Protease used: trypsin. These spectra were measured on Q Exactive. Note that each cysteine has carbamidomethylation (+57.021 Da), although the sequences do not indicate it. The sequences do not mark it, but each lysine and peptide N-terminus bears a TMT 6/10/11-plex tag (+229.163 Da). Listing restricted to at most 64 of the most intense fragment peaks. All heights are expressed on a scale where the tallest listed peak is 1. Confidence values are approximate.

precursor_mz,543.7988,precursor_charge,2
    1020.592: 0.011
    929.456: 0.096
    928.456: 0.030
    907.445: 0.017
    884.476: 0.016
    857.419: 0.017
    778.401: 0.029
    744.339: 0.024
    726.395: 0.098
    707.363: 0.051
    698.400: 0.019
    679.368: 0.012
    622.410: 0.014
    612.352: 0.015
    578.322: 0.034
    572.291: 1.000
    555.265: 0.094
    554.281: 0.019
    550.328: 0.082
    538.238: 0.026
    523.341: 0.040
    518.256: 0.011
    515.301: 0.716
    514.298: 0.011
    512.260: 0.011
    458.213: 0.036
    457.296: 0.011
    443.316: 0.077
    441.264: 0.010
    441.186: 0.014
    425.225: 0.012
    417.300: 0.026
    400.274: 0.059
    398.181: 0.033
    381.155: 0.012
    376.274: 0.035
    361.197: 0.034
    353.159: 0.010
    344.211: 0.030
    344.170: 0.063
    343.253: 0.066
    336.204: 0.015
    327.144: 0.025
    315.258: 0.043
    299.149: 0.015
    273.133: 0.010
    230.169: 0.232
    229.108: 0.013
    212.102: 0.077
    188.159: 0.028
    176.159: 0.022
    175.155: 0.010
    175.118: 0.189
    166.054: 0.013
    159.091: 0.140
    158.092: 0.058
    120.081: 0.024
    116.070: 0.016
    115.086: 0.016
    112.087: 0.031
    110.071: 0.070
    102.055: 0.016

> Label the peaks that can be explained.
175.118 [y1] | 361.197 [y2] | 572.291 [y4] | 744.339 [y6] | 343.253 [b1] | 400.274 [b2] | 515.301 [b3] | 612.352 [b4] | 726.395 [b5] | 158.092 [y1-17] | 458.213 [y3-17] | 554.281 [y4-18] | 555.265 [y4-17] | 315.258 [a1] | 698.400 [a5] | 212.102 [internal-PN] | 398.181 [internal-PNW] | 112.087 [imm R-17] | 159.091 [imm W] | 230.169 [whole tag]

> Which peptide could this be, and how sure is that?
LGDPNWR
Assignment confidence: 99%

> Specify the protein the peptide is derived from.
Ig-like domain-containing protein (NEMVEDRAFT_v1g240549, A7RTE3), residues 482 to 488; the same sequence is also encoded elsewhere (other genes: 1).

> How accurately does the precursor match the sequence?
From the calculated m/z, 543.7983, an error of +0.9 ppm follows.

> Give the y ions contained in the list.
y1, y2, y4 and y6.

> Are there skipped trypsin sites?
There are none.